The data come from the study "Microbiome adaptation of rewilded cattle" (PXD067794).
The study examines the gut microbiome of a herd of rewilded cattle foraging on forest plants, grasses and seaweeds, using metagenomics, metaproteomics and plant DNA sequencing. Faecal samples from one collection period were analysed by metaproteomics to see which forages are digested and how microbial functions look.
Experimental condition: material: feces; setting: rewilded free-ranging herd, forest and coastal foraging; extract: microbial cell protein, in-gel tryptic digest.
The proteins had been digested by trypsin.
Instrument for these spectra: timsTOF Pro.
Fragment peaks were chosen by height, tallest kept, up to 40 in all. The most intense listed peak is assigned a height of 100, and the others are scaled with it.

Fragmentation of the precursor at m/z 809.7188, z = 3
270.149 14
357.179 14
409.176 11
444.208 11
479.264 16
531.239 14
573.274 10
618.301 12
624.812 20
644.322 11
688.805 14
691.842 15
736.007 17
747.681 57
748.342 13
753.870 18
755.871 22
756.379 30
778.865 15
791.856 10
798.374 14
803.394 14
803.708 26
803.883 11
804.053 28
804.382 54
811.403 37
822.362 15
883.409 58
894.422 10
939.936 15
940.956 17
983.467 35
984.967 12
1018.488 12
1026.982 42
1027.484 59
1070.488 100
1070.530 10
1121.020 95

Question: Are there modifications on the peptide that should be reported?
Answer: Yes. Present: carbamidomethylation on C8.

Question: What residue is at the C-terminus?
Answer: That is lysine (K).

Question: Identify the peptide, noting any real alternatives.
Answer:
1. SVTSSSLC[Carbamidomethyl]VGVDANRNWDAGFGK	firm

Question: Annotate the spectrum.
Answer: 270.149: b3-H2O, 357.179: b4-H2O, 444.208: b5-H2O, 479.264: y5, 531.239: b6-H2O, 618.301: y11 2+, 644.322: b7-H2O, 747.681: y21 3+, 753.870: y14 2+, 803.394: y15 2+, 803.708: p-H2O 3+, 804.053: p-NH3 3+, 804.382: p-NH3 3+ iso1, 822.362: b8, 883.409: y16 2+, 894.422: y8, 939.936: y17 2+, 983.467: y18 2+, 1018.488: y19-NH3 2+, 1026.982: y19 2+, 1027.484: y19 2+ iso1, 1070.488: y20 2+, 1121.020: y21 2+